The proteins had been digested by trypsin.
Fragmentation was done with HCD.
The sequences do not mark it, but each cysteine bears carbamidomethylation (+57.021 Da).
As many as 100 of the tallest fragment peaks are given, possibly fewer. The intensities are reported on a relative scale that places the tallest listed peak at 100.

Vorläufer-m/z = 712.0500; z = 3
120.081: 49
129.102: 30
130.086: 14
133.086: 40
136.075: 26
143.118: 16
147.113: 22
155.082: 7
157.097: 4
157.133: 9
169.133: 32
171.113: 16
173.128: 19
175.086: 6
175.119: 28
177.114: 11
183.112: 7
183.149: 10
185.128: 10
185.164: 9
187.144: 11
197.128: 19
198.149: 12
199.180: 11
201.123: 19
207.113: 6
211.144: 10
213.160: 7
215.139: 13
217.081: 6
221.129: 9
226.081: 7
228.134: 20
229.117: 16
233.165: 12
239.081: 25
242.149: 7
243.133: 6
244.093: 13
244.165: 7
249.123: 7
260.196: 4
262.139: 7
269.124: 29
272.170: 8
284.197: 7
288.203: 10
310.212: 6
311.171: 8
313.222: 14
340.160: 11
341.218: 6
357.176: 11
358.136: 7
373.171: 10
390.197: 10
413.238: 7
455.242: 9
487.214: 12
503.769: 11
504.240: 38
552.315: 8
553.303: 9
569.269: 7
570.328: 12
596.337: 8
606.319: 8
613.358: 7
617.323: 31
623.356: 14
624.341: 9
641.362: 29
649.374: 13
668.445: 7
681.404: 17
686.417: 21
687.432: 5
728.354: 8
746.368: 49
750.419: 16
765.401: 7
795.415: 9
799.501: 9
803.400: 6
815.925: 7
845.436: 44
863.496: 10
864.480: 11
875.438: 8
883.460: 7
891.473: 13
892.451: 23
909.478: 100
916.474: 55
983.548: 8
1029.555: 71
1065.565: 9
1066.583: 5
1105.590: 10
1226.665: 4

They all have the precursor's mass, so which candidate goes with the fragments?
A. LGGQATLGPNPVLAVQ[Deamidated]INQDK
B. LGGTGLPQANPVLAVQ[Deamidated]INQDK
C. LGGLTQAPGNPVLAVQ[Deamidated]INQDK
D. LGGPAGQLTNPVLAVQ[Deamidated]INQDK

Candidate C, LGGLTQAPGNPVLAVQ[Deamidated]INQDK.

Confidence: near certain, 99%
Fragment assignments:
y1-H2O	129.102
y1-NH3	130.086
a2	143.118
y1	147.113
internal PG	155.082
internal LA-CO	157.133
internal PV-CO	169.133
b2	171.113
internal LA	185.128
internal VL-CO	185.164
internal LT-CO	187.144
internal PV	197.128
internal VQ[Deamidated]-CO	201.123
internal VL	213.160
internal LT	215.139
b3	228.134
internal VQ[Deamidated]	229.117
internal Q[Deamidated]I	243.133
internal QD	244.093
y2	262.139
internal PGN	269.124
internal VLA	284.197
internal PVL	310.212
internal NPV	311.171
a4	313.222
internal APGN	340.160
b4	341.218
internal Q[Deamidated]IN	357.176
internal NQD	358.136
y3-NH3	373.171
y3	390.197
internal LAVQ[Deamidated]	413.238
y4-NH3	487.214
y4	504.240
b6-H2O	552.315
b6-NH3	553.303
b6	570.328
y5	617.323
b7-H2O	623.356
b7-NH3	624.341
b7	641.362
y6-H2O	728.354
y6	746.368
y7	845.436
b10-H2O	891.473
b10-NH3	892.451
b10	909.478
y8	916.474
y9	1029.555
b12	1105.590